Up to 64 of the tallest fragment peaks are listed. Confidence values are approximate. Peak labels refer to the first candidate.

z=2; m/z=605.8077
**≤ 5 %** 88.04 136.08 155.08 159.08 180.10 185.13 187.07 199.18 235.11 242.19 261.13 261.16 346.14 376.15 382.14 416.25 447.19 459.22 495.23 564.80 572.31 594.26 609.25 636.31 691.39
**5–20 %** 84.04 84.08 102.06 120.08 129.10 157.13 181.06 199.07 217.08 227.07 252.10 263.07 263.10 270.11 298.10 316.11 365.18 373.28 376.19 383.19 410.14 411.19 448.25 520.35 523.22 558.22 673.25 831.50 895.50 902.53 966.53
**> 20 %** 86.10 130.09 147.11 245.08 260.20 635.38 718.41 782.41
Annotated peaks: {"147.11": "y1+ +K", "260.20": "y2+ +L", "373.28": "y3+ +L", "520.35": "y4+ +F", "635.38": "y5+ +D", "782.41": "y6+ +M(ox)", "895.50": "y7+ +L", "448.25": "y7++", "966.53": "y8+ +A", "245.08": "b2+ +ED", "316.11": "b3+ +A", "129.10": "y1-H2O+", "130.09": "y1-NH3+", "242.19": "y2-H2O+", "718.41": "y6-CH4SO+", "383.19": "y6-NH3++", "831.50": "y7-CH4SO+", "416.25": "y7-CH4SO++", "902.53": "y8-CH4SO+", "227.07": "b2-H2O+", "298.10": "b3-H2O+", "411.19": "b4-H2O+", "558.22": "b5-H2O+", "673.25": "b6-H2O+", "102.06": "a1+", "217.08": "a2+", "157.13": "AL-CO internal", "159.08": "DA-CO internal", "185.13": "AL internal", "187.07": "DA internal", "235.11": "DF-CO internal", "261.13": "LM(ox) internal", "261.16": "FL internal", "263.07": "M(ox)D internal", "263.10": "DF internal", "376.15": "LM(ox)D internal", "376.19": "DFL internal", "410.14": "M(ox)DF internal", "447.19": "DALM(ox) internal", "523.22": "LM(ox)DF internal", "84.04": "immonium E-H2O", "84.08": "immonium K-NH3", "86.10": "immonium L/I", "88.04": "immonium D", "120.08": "immonium F"}
Plausible peptides:
  EDALM(ox)DFLLK - confident
Formula: C54H87N11O18S
Calculated mass: 1209.5951 Da
Error: +4.7 ppm
Explained intensity: 87%
Bonds covered: 8 of 9
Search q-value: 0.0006
Residues whose order the peaks leave open: E1-D2

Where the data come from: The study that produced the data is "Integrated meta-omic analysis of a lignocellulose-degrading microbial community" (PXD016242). Protein cleavage by trypsin. MS/MS on Q Exactive, fragmentation by HCD.